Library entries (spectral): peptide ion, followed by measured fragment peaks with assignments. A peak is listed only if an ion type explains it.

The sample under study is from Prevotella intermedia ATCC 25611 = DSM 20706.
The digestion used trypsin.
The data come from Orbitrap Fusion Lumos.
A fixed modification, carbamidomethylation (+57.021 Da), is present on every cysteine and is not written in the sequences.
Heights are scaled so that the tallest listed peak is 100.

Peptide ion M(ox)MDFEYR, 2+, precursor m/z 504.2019
104.053 (4) [Imm-M]
112.087 (2) [Imm-R-NH3]
120.081 (10) [Imm-F]
136.076 (5) [Imm-Y]
158.092 (5) [y1-NH3]
175.119 (22) [y1]
215.085 (8) [b2-CH4SO]
235.108 (3) [int. DF-CO]
251.088 (5) [a2]
263.103 (2) [int. DF]
279.083 (13) [b2]
321.156 (12) [y2-NH3]
330.112 (8) [b3-CH4SO]
338.183 (66) [y2]
392.146 (3) [int. DFE]
394.110 (11) [b3]
449.215 (5) [y3-H2O]
467.225 (22) [y3]
472.203 (37) [precursor-CH4SO 2+]
477.181 (2) [b4-CH4SO]
495.689 (7) [precursor-NH3 2+]
597.269 (2) [y4-NH3]
606.223 (4) [b5-CH4SO]
614.294 (75) [y4]
711.310 (2) [y5-H2O]
712.296 (5) [y5-NH3]
729.321 (100) [y5]
860.360 (30) [y6]
ID confidence: 98%

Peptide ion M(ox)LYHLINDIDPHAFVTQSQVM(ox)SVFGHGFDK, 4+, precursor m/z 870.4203
110.071 (16) [Imm-H]
120.080 (11) [Imm-F]
129.102 (15) [y1-H2O]
136.075 (26) [Imm-Y]
147.113 (16) [y1]
216.098 (18) [int. QS]
233.132 (11) [a2]
235.119 (26) [int. PH]
261.127 (10) [b2]
262.139 (11) [y2]
326.171 (13) [int. IDP]
424.190 (13) [b3]
453.224 (13) [int. PHAF]
466.230 (26) [y4]
552.293 (19) [int. PHAFV]
561.250 (15) [b4]
570.762 (10) [y10 2+]
603.289 (20) [y5]
620.296 (11) [y11 2+]
653.341 (10) [int. PHAFVT]
660.310 (38) [y6]
674.333 (21) [b5]
739.859 (12) [b12 2+]
740.359 (13) [b12 2+ iso1]
745.694 (14) [y20 3+]
775.377 (19) [b13 2+]
787.417 (20) [b6]
807.379 (76) [y7]
848.912 (20) [b14 2+]
898.445 (26) [b15 2+]
906.449 (22) [y8]
939.965 (17) [b16-H2O 2+]
940.466 (24) [b16-H2O 2+ iso1]
948.964 (19) [b16 2+]
975.466 (9) [y9-H2O]
993.480 (58) [y9]
1012.996 (11) [b17 2+]
1013.498 (15) [b17 2+ iso1]
1016.490 (26) [b8]
1047.505 (12) [b18-H2O 2+]
1056.519 (14) [b18 2+]
1076.516 (34) [y10-CH4SO]
1120.546 (15) [b19 2+]
1129.569 (10) [b9]
1140.516 (39) [y10]
1175.584 (16) [y11-CH4SO]
1180.600 (26) [b10-CH4SO]
1227.582 (9) [b10-NH3]
1239.584 (16) [y11]
1244.599 (100) [b10]
ID confidence: 99%

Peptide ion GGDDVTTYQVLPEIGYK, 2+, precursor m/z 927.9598
115.050 (2) [b2]
129.102 (3) [y1-H2O]
136.075 (5) [Imm-Y]
147.112 (5) [y1]
187.107 (5) [int. DV-CO]
199.107 (2) [int. PE-CO]
215.102 (3) [int. DV]
227.102 (8) [int. PE]
230.077 (11) [b3]
231.061 (4) [int. DD]
288.083 (4) [int. GDD]
292.129 (7) [int. YQ]
310.176 (3) [y2]
327.094 (4) [b4-H2O]
340.186 (9) [int. LPE]
345.104 (27) [b4]
367.198 (20) [y3]
391.198 (5) [int. YQV]
393.176 (5) [int. TYQ]
397.208 (4) [int. PEIG]
416.177 (13) [a5]
426.162 (3) [b5-H2O]
444.172 (10) [b5]
480.282 (22) [y4]
492.245 (5) [int. TYQV]
494.224 (3) [int. TTYQ]
517.225 (3) [a6]
527.209 (4) [b6-H2O]
545.220 (6) [b6]
560.271 (7) [int. PEIGY]
605.331 (3) [y10 2+]
609.324 (2) [y5]
628.257 (4) [b7-H2O]
688.365 (6) [y6-H2O]
706.377 (100) [y6]
791.319 (3) [b8-H2O]
819.460 (32) [y7]
918.529 (16) [y8]
1028.577 (2) [y9-H2O]
1029.563 (9) [y9-NH3]
1046.586 (12) [y9]
1209.648 (17) [y10]
1310.696 (13) [y11]
1411.744 (18) [y12]
ID confidence: 99%

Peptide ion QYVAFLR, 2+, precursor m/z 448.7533
84.044 (5) [Imm-Q-NH3]
86.096 (9) [Imm-L/I]
101.070 (7) [a1]
120.080 (9) [Imm-F]
136.075 (18) [Imm-Y]
143.118 (3) [int. VA-CO]
158.092 (4) [y1-NH3]
171.113 (5) [int. VA]
175.118 (37) [y1]
191.117 (3) [int. AF-CO]
219.112 (7) [int. AF]
233.165 (3) [int. FL-CO]
261.159 (2) [int. FL]
264.134 (20) [a2]
271.176 (10) [y2-NH3]
274.118 (28) [b2-H2O]
275.102 (5) [b2-NH3]
288.203 (14) [y2]
292.129 (5) [b2]
318.182 (4) [int. VAF]
332.196 (3) [int. AFL]
373.187 (6) [b3-H2O]
374.171 (12) [b3-NH3]
391.195 (2) [b3]
418.244 (6) [y3-NH3]
435.272 (37) [y3]
439.748 (51) [precursor-H2O 2+]
444.223 (6) [b4-H2O]
489.283 (3) [y4-NH3]
506.309 (100) [y4]
588.351 (2) [y5-NH3]
591.289 (3) [b5-H2O]
605.377 (85) [y5]
768.441 (12) [y6]
ID confidence: 99%

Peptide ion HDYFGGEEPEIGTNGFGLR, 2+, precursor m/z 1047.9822
110.071 (58) [Imm-H]
120.081 (4) [Imm-F]
175.119 (12) [y1]
177.102 (5) [int. FG-CO]
205.096 (4) [int. FG]
251.102 (6) [int. DY-CO]
253.093 (90) [b2]
279.098 (4) [int. DY]
318.179 (5) [int. FGL]
328.199 (5) [y3-NH3]
388.163 (6) [a3]
391.161 (8) [int. FGGE]
398.147 (50) [b3-H2O]
416.157 (39) [b3]
535.230 (12) [a4]
549.313 (8) [y5]
563.226 (11) [b4]
677.268 (5) [b6]
804.394 (5) [y8-NH3]
806.313 (14) [b7]
821.427 (31) [y8]
934.512 (17) [y9]
935.353 (26) [b8]
1038.973 (10) [precursor-H2O 2+]
1160.606 (100) [y11]
1271.630 (8) [y12-H2O]
1289.649 (19) [y12]
1418.689 (10) [y13]
1475.710 (21) [y14]
1532.733 (62) [y15]
1661.787 (7) [y16-H2O]
1679.798 (40) [y16]
1842.865 (30) [y17]
1957.888 (15) [y18]
ID confidence: 99%

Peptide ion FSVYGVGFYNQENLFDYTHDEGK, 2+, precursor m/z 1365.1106
120.081 (31) [Imm-F]
136.076 (34) [Imm-Y]
204.134 (17) [y2]
207.113 (12) [a2]
217.097 (23) [b2-H2O]
221.092 (15) [int. YG]
235.108 (33) [b2]
253.093 (17) [int. HD]
263.139 (10) [int. VY]
278.114 (10) [int. YN]
315.167 (15) [y3-H2O]
316.166 (77) [b3-H2O]
320.161 (34) [int. VYG]
333.177 (17) [y3]
334.177 (19) [b3]
354.141 (10) [int. THD]
372.153 (11) [int. NQE]
382.136 (10) [int. HDE]
407.193 (18) [int. SVYG]
425.183 (13) [int. FYN]
448.204 (47) [y4]
479.229 (10) [b4-H2O]
517.205 (12) [int. DYTH]
526.267 (12) [a5]
536.251 (25) [b5-H2O]
554.261 (15) [b5]
567.254 (20) [y5-H2O]
585.263 (94) [y5]
668.301 (11) [y6-H2O]
686.311 (68) [y6]
692.341 (13) [b7-H2O]
831.363 (13) [y7-H2O]
849.375 (100) [y7]
964.402 (70) [y8]
1093.460 (13) [y9-H2O]
1111.470 (72) [y9]
1224.554 (35) [y10]
1338.597 (45) [y11]
1449.627 (11) [y12-H2O]
1450.623 (12) [y12-NH3]
1467.640 (35) [y12]
1578.677 (20) [y13-NH3]
1595.696 (12) [y13]
1692.718 (14) [y14-NH3]
1709.740 (30) [y14]
1872.801 (28) [y15]
ID confidence: 99%